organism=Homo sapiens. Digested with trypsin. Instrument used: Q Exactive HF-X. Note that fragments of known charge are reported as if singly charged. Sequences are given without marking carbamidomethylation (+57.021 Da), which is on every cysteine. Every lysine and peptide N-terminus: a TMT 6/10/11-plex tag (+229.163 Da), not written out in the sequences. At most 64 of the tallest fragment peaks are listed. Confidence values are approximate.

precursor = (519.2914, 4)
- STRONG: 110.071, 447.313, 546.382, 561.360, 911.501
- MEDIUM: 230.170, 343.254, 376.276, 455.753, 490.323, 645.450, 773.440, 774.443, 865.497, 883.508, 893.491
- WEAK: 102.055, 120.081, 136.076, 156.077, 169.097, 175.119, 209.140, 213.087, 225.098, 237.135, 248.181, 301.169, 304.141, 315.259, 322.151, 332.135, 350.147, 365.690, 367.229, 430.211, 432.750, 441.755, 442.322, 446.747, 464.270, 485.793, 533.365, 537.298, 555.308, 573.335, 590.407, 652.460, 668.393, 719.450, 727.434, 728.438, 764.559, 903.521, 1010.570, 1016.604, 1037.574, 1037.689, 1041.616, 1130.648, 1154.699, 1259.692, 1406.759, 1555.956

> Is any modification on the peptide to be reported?
Negative.

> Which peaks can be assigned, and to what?
- 175.119: y1
- 903.521: y6
- 1016.604: y7
- 1130.648: y8
- 1259.692: y9
- 1406.759: y10
- 367.229: b1
- 555.308: b3
- 668.393: b4
- 537.298: b3-H2O
- 1037.574: precursor 2+
- 102.055: Imm-E
- 110.071: Imm-H
- 120.081: Imm-F
- 230.170: whole tag

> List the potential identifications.
HSTIFENLANKADR - confident, 99%

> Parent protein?
Serotransferrin (TF, P02787), residues 226 to 239.

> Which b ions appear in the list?
b1, b3 and b4.

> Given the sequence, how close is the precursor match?
The theoretical m/z is 519.2916, which gives an error of -0.4 ppm.